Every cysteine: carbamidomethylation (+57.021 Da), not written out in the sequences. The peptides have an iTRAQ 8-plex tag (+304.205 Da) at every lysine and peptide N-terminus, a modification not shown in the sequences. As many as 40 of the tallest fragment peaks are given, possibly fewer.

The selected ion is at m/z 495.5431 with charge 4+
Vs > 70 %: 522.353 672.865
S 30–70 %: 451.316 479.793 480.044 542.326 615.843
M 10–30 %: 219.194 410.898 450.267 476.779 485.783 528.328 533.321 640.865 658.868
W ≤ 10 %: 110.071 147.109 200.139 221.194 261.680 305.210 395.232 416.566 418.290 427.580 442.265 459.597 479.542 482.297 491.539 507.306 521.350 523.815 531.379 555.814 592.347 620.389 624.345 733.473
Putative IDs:
* LISHAGSLM(ox)NLAK (0.99)
Mods: oxidation on M9 | Chemical formula: C73[13C]14H151N23[15N]2O24S | Calculated monoisotopic mass: 1978.1495 Da | Error: -3.1 ppm | Share of listed intensity explained: 63% | Bond coverage: 8 of 12 | Neutral mass: 1978.143 Da | Order taken from the database: L1-I2, S3-G6
Labelled peaks:
mz,ion
110.07,Imm-H
261.68,y2++
305.21,cleaved tag
442.27,b6++
451.32,y1
476.78,b7-H2O++
479.54,prec-CH4SO++++
485.78,b7++
522.35,y2
531.38,b2
533.32,b8-H2O++
542.33,b8++
615.84,b9++
672.87,b10++

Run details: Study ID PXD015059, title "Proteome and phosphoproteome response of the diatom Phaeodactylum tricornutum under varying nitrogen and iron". Sampled organism(s): Phaeodactylum tricornutum. Protein digestion was performed with trypsin. Tandem mass spectra were obtained on LTQ Orbitrap Velos.